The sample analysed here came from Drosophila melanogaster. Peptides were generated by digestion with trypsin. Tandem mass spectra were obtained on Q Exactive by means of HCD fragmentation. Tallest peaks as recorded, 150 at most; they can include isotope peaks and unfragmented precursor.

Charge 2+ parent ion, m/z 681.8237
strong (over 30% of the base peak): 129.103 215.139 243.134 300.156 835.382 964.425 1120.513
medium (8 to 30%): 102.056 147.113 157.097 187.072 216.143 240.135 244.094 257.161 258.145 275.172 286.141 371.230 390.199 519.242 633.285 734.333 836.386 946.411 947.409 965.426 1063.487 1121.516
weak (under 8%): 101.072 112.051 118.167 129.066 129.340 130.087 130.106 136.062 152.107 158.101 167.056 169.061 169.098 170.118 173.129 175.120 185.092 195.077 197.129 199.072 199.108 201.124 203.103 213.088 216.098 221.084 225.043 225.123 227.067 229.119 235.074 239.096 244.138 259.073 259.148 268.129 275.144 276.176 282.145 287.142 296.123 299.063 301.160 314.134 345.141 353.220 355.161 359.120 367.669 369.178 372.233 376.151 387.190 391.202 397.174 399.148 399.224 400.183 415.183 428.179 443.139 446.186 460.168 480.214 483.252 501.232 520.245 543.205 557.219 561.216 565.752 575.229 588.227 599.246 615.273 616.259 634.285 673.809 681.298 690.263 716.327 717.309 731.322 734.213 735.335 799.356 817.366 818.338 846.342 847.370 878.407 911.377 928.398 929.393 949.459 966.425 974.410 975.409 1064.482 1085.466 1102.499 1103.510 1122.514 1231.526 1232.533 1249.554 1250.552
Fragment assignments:
215.139 → a2
243.134 → b2
300.156 → b3
964.425 → y8
1120.513 → y10
835.382 → y7
129.103 → y1-H2O
734.333 → y6
258.145 → y2-NH3
275.172 → y2
965.426 → y8 13C
371.230 → a4
1121.516 → y10 13C
946.411 → y8-H2O
390.199 → y3
633.285 → y5
102.056 → E immonium
836.386 → y7 13C
157.097 → int(GV)
257.161 → y2-H2O
187.072 → int(EG)
519.242 → y4
286.141 → int(EGV)
147.113 → y1
947.409 → y8-H2O 13C
244.094 → int(NE)
1063.487 → y9
216.143 → a2 13C
268.129 → int(EGV-H2O)
244.138 → b2 13C
1249.554 → y11
735.335 → y6 13C
130.087 → y1-NH3
301.160 → b3 13C
399.224 → b4
1103.510 → y10-H2O 13C
501.232 → y4-H2O
372.233 → a4 13C
1102.499 → y10-H2O
460.168 → int(TNED)
229.119 → int(VE)
616.259 → y5-NH3
634.285 → y5 13C
185.092 → int(TT-H2O)
415.183 → int(EGVE)
259.148 → y2-NH3 13C
966.425 → y8 13C2
1122.514 → y10 13C2
1250.552 → y11 13C
817.366 → y7-H2O
1064.482 → y9 13C
201.124 → int(VE-CO)
345.141 → int(TNE)
216.098 → int(TN)
391.202 → y3 13C
101.072 → Q immonium
520.245 → y4 13C
130.106 → y1-H2O 13C
717.309 → y6-NH3
276.176 → y2 13C
359.120 → int(NED)
1232.533 → y11-NH3
158.101 → int(GV) 13C
225.123 → b2-H2O
203.103 → int(TT)
282.145 → b3-H2O
716.327 → y6-H2O
169.061 → int(EG-H2O)
387.190 → int(GVET)
287.142 → int(EGV) 13C
615.273 → y5-H2O
446.186 → int(ETTN)
367.669 → y6²⁺
Call: LEGVETTNEDQK
Assignment confidence: almost certain, 99%
Mods: none
Theoretical neutral mass: 1361.6311 Da
Share of listed intensity explained: 87%
Cleavages seen: 11 of 11
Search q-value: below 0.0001
Source protein: Heat shock protein 60A (Hsp60A, O02649)
Protein's organism: Drosophila melanogaster
Precursor neutral mass: 1361.633 Da
Residues the ladder does not order: none